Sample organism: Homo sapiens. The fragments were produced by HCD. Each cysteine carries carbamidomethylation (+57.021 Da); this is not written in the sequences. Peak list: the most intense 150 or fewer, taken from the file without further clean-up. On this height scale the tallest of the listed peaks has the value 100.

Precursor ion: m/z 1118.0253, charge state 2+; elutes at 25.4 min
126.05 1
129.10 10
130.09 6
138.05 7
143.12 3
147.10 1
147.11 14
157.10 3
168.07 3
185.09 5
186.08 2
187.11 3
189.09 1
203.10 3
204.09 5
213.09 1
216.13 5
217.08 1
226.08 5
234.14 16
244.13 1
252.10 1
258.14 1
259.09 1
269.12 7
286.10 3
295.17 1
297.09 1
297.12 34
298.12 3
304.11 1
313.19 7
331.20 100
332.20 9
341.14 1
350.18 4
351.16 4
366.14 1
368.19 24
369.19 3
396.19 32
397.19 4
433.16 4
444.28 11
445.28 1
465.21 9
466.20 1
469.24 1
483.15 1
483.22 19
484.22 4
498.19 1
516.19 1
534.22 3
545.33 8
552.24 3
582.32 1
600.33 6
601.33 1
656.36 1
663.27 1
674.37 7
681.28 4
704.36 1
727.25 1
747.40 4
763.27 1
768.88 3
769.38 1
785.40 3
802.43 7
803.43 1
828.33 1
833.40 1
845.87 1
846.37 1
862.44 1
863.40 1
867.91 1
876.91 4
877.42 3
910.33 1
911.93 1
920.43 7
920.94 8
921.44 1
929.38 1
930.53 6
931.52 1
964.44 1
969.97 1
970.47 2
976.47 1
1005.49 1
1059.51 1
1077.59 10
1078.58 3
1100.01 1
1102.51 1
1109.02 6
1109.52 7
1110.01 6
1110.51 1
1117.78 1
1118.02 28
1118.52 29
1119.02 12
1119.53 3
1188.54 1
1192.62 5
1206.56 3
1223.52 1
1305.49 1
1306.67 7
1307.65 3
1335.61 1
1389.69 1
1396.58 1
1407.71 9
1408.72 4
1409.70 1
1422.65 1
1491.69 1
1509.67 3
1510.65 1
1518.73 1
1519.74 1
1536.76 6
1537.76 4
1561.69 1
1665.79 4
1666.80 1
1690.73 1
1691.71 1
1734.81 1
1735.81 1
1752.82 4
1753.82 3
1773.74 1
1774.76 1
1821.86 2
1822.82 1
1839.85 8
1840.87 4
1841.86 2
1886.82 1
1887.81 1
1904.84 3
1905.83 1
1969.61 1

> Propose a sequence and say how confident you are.
(pyro)-QNAVSSEETNDFKQETLPSK
Confidence: 0.99
Alternatives: -

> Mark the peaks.
129.10: y1-H2O
130.09: y1-NH3
147.11: y1
157.10: internal-PS-CO
185.09: internal-PS
187.11: internal-VS
189.09: internal-SE-CO
216.13: y2-H2O
217.08: internal-SE
226.08: b2
234.14: y2
258.14: internal-AVS
259.09: internal-EE
269.12: a3
286.10: internal-SSE-H2O
297.12: b3
298.12: b3+i
304.11: internal-SSE
313.19: y3-H2O
331.20: y3
332.20: y3+i
368.19: a4
369.19: a4+i
396.19: b4
397.19: b4+i
433.16: internal-SSEE
444.28: y4
465.21: b5-H2O
466.20: b5-NH3
483.22: b5
484.22: b5+i
545.33: y5
552.24: b6-H2O
656.36: y6-H2O
674.37: y6
681.28: b7-H2O
704.36: y12²⁺
768.88: y13²⁺
769.38: y13²⁺+i
785.40: y7-NH3
802.43: y7
803.43: y7+i
828.33: b8
833.40: y14²⁺
845.87: b15²⁺
846.37: b15²⁺+i
867.91: y15-H2O²⁺
876.91: y15²⁺
877.42: y15²⁺+i
911.93: y16-NH3²⁺
920.43: y16²⁺
920.94: y16²⁺+i
921.44: y16²⁺+2i
929.38: b9
930.53: y8
931.52: y8+i
969.97: y17²⁺
1005.49: y18²⁺
1077.59: y9
1109.02: p-H2O²⁺
1109.52: p-H2O²⁺+i
1110.01: p-H2O²⁺+2i
1110.51: p-H2O²⁺+3i
1118.02: p²⁺
1118.52: p²⁺+i
1119.02: p²⁺+2i
1119.53: p²⁺+3i
1192.62: y10
1306.67: y11
1389.69: y12-H2O
1407.71: y12
1518.73: y13-H2O
1519.74: y13-H2O+i
1536.76: y13
1537.76: y13+i
1561.69: b14
1665.79: y14
1666.80: y14+i
1690.73: b15
1734.81: y15-H2O
1735.81: y15-NH3
1752.82: y15
1753.82: y15+i
1773.74: b16-H2O
1774.76: b16-NH3
1821.86: y16-H2O
1822.82: y16-NH3
1839.85: y16
1840.87: y16+i
1841.86: y16+2i
1886.82: b17-H2O
1887.81: b17-H2O+i
1904.84: b17
1905.83: b17+i

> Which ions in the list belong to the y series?
y1, y2, y3, y4, y5, y6, y7, y8, y9, y10, y11, y12, y13, y14, y15, y16, y17 and y18.

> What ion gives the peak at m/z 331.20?
The m/z 331.20 peak is y3, meaning the last 3 residues (PSK), charge 1+.